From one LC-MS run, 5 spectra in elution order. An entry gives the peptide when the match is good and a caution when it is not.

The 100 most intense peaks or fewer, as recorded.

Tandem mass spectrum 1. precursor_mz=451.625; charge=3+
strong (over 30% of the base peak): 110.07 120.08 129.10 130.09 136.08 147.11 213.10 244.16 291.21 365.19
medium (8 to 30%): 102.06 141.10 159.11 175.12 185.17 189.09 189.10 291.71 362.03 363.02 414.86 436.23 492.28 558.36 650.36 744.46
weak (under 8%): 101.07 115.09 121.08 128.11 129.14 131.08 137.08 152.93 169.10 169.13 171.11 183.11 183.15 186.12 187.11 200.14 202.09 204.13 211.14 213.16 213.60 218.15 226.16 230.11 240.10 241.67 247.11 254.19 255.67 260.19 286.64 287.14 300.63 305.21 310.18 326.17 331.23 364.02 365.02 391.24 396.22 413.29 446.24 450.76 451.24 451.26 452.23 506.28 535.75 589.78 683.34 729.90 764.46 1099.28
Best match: K[Carbamidomethyl]KVPVSVNLLAK
Certainty: 0.35
Other candidates: none close
Fragment annotation:
| m/z | ion |
|---|---|
| 129.10 | y1-H2O |
| 130.09 | y1-NH3 |
| 147.11 | y1 |
| 200.14 | y2-H2O |
| 218.15 | y2 |
| 255.67 | b4²⁺ |
| 305.21 | b5²⁺ |
| 331.23 | y3 |
| 413.29 | b3 |
| 558.36 | y5 |
| 744.46 | y7 |

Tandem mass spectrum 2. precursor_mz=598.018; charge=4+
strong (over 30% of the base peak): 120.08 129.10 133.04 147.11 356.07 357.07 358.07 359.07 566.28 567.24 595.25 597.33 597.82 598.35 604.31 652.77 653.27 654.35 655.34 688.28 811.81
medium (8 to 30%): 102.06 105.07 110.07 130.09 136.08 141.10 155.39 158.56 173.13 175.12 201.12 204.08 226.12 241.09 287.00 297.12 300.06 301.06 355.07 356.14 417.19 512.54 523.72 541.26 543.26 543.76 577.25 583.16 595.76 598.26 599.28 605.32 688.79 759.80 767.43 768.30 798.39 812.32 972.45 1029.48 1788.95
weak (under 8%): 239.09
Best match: KPE[Carbamidomethyl]ELLSC[Carbamidomethyl]ADC[Carbamidomethyl]GSSGHPSC[Carbamidomethyl]LK
Certainty: 0.25
Other candidates: KPEE[Carbamidomethyl]LLSC[Carbamidomethyl]ADC[Carbamidomethyl]GSSGHPSC[Carbamidomethyl]LK (0.25); K[Carbamidomethyl]PEELLSC[Carbamidomethyl]ADC[Carbamidomethyl]GSSGHPSC[Carbamidomethyl]LK (0.20)
Positional isomers that this scan does not fully resolve.
Fragment annotation, assuming the first:
| m/z | ion |
|---|---|
| 102.06 | E immonium |
| 105.07 | b2-NH3²⁺ |
| 110.07 | H immonium |
| 129.10 | y1-H2O |
| 130.09 | y1-NH3 |
| 133.04 | C(cam) immonium |
| 147.11 | y1 |
| 173.13 | LS-CO internal |
| 201.12 | LS internal |
| 512.54 | y14³⁺ |
| 541.26 | b4 |
| 543.26 | b9²⁺ |
| 595.25 | y11²⁺ |
| 604.31 | y5 |
| 652.77 | y12²⁺ |
| 653.27 | y12²⁺ M+1 |
| 654.35 | b5 |
| 655.34 | b5 M+1 |
| 688.28 | y13²⁺ |
| 688.79 | y13²⁺ M+1 |
| 759.80 | y14-NH3²⁺ |
| 767.43 | b6 |
| 768.30 | y14²⁺ |
| 798.39 | y7 |
| 811.81 | y15²⁺ |
| 972.45 | y9 |
| 1029.48 | y10 |

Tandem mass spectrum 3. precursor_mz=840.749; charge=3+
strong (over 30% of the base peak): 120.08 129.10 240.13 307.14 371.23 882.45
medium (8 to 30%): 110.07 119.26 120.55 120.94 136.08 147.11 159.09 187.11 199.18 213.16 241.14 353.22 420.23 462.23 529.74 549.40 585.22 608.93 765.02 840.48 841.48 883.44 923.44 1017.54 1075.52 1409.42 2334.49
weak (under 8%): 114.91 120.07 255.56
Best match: EKLTELM[Oxidation]FEHYSIPAFFLC[Carbamidomethyl]K picked at isotope +1
Certainty: 0.90
Other candidates: none close
Calculated mass: 2518.2276 Da
Explained intensity: 62%
Fragment annotation:
| m/z | ion |
|---|---|
| 110.07 | H immonium |
| 120.08 | F immonium |
| 129.10 | y1-H2O |
| 136.08 | Y immonium |
| 147.11 | y1 |
| 240.13 | b2-H2O |
| 241.14 | b2-H2O M+1 |
| 307.14 | y2 |
| 353.22 | b3-H2O |
| 371.23 | b3 |
| 420.23 | y3 |
| 882.45 | y7 |

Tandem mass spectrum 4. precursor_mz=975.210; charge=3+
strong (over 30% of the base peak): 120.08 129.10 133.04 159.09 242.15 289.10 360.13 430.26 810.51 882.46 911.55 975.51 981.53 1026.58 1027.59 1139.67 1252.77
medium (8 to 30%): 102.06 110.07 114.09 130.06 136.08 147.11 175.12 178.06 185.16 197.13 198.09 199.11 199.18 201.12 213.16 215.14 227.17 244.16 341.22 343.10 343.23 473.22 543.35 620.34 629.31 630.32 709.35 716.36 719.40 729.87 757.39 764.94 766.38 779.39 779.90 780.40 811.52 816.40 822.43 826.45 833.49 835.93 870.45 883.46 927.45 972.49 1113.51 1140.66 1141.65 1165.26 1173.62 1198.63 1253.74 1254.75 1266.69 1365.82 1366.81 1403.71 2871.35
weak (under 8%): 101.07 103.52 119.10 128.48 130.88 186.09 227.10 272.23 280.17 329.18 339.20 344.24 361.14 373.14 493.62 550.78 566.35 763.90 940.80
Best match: C[Carbamidomethyl]QALGVITEKETQVILLDTPGIISPVK picked at isotope +1
Certainty: 0.99
Other candidates: none close
Calculated mass: 2921.6147 Da
Explained intensity: 56%
Fragment annotation:
| m/z | ion |
|---|---|
| 101.07 | Q immonium |
| 102.06 | E immonium |
| 129.10 | y1-H2O |
| 133.04 | a1 |
| 147.11 | y1 |
| 185.16 | VI-CO internal |
| 197.13 | PV internal |
| 199.11 | TP internal |
| 199.18 | IL-CO internal |
| 201.12 | IS internal |
| 213.16 | VI internal |
| 215.14 | IT internal |
| 227.17 | IL internal |
| 242.15 | ALG internal |
| 289.10 | b2 |
| 329.18 | TQV internal |
| 341.22 | QVI internal |
| 343.10 | b3-NH3 |
| 343.23 | y3 |
| 344.24 | y3 M+1 |
| 360.13 | b3 |
| 361.14 | b3 M+1 |
| 430.26 | y4 |
| 473.22 | b4 |
| 543.35 | y5 |
| 629.31 | b6 |
| 630.32 | b6 M+1 |
| 729.87 | b13²⁺ |
| 779.39 | b14²⁺ |
| 779.90 | b14²⁺ M+1 |
| 780.40 | b14²⁺ M+2 |
| 810.51 | y8 |
| 811.52 | y8 M+1 |
| 835.93 | b15²⁺ |
| 911.55 | y9 |
| 972.49 | b9 |
| 1026.58 | y10 |
| 1027.59 | y10 M+1 |
| 1139.67 | y11 |
| 1252.77 | y12 |
| 1365.82 | y13 |

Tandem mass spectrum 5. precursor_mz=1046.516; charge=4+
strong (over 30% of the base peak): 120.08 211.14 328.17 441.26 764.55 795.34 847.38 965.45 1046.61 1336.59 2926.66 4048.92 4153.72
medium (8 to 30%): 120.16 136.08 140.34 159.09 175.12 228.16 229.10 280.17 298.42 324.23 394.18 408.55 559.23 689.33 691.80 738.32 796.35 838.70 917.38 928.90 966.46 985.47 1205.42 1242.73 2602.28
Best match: FLYDDN[Deamidated]QRVEPEWYIPIIPMVLINGAEGIGTGWSC[Carbamidomethyl]K picked at isotope +1
Certainty: 0.40
Other candidates: FLYDDNQ[Deamidated]RVEPEWYIPIIPMVLINGAEGIGTGWSC[Carbamidomethyl]K picked at isotope +1 (0.10); FLYDDNQRVEPEWYIPIIPMVLINGAEGIGTGWSC[Carbamidomethyl]K picked at isotope +2 (0.05)
The 1 Da shift has two readings: isotope or deamidation.
Fragment annotation, assuming the first:
| m/z | ion |
|---|---|
| 120.08 | F immonium |
| 136.08 | Y immonium |
| 159.09 | W immonium |
| 324.23 | IPI internal |
| 328.17 | PMV internal |
| 394.18 | y3 |
| 689.33 | PEWYI internal |
| 738.32 | y6 |
| 795.34 | y7 |
| 796.35 | y7 M+1 |
| 847.38 | b13²⁺ |
| 928.90 | b14²⁺ |
| 965.45 | y9 |
| 985.47 | b15²⁺ |
| 1336.59 | y13 |
| 2602.28 | b21-H2O |

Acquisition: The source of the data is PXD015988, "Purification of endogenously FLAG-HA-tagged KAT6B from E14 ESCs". The sample was obtained from Mus musculus. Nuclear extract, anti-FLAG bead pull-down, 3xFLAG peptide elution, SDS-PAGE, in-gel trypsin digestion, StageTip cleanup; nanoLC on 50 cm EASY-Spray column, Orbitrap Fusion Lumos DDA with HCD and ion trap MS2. The sample: strain: E14 embryonic stem cells; material: nuclear extract; genotype: endogenous N-terminal FLAG-HA-tagged Kat6b; treatment: FLAG affinity purification, bait KAT6B; extract: anti-FLAG pull-down eluate, in-gel trypsin digest. Protein digestion was performed with trypsin. Acquisition: HCD on Orbitrap Fusion Lumos.